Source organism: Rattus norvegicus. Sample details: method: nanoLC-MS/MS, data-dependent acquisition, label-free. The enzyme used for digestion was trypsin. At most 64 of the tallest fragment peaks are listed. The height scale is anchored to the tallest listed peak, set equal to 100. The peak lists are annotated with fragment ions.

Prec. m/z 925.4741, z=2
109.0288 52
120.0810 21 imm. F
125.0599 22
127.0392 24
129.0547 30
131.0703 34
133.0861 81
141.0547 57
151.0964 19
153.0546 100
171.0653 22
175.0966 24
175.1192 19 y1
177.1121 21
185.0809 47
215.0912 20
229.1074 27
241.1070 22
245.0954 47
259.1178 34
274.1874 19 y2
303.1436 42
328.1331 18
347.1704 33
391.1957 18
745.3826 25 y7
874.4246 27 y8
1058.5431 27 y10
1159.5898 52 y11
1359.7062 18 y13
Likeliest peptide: VFPM[+15.9949]TVTALEGGDLEVR (75%) / VFP[+15.9949]MTVTALEGGDLEVR (15%)
The peaks do not settle the modification site.
Neutral mass: 1848.934 Da